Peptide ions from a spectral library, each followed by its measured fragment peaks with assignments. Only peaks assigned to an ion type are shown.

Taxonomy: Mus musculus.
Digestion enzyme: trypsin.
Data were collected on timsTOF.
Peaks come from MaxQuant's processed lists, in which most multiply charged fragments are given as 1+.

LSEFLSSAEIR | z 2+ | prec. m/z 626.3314
173.129	19	a2
175.120	17	y1
183.113	19	b2-H2O
189.088	5	int SE-CO
199.072	5	int SE-H2O
201.124	27	b2
215.140	20	int EI-CO
217.082	9	int SE
233.166	8	int FL-CO
243.135	9	int EI
249.124	9	int EF-CO
261.161	6	int FL
277.119	9	int EF
288.204	16	y2
312.156	23	b3-H2O
330.167	14	b3
364.151	13	int SEF
449.240	6	a4
459.224	6	b4-H2O
477.237	9	b4
488.284	6	y4
575.318	21	y5
662.349	100	y6
775.434	54	y7
922.502	37	y8
1051.542	24	y9
1138.579	22	y10
P(correct): 99%